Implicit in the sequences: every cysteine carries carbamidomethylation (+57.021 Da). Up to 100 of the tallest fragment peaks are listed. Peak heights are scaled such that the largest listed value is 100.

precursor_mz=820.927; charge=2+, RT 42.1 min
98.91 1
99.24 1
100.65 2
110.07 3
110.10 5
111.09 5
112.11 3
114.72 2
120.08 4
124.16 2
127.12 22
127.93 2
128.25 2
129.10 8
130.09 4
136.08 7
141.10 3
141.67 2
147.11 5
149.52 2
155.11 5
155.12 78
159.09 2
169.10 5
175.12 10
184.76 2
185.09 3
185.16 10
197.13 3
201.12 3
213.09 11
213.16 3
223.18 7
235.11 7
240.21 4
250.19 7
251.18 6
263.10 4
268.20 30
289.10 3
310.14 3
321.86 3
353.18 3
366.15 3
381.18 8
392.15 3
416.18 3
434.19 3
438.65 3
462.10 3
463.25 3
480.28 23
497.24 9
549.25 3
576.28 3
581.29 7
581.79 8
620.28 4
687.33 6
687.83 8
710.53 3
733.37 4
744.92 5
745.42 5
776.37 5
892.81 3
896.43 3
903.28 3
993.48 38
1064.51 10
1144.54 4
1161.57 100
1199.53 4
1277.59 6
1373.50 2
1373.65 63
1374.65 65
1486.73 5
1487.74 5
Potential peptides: {"(+26)-KLPDPAPYIAMGADR": 0.80}
Matched peaks: 127.12 a1 | 136.08 immonium Y | 141.10 int(PA-CO) | 155.12 b1 | 169.10 int(PA) | 175.12 y1 | 185.09 int(PD-CO) | 213.09 int(PD) | 240.21 a2 | 250.19 b2-H2O | 251.18 b2-NH3 | 268.20 b2 | 310.14 int(PDP) | 381.18 int(PDPA) | 463.25 b4-NH3 | 480.28 b4 | 497.24 y9²⁺ | 549.25 y5 | 576.28 int(PYIAM) | 581.29 y11²⁺ | 581.79 y11²⁺+i | 620.28 y6 | 687.33 y13²⁺ | 687.83 y13²⁺+i | 733.37 y7 | 745.42 b7 | 896.43 y8 | 993.48 y9 | 1064.51 y10 | 1144.54 y11-NH3 | 1161.57 y11 | 1373.65 y13 | 1374.65 y13+i | 1486.73 y14 | 1487.74 y14+i

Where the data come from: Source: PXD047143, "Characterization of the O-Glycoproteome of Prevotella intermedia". The sample material stems from Prevotella intermedia ATCC 25611 = DSM 20706. Experimental condition: strain: ATCC 25611. Proteins were proteolysed with trypsin. Note that the instrument was Orbitrap Fusion Lumos.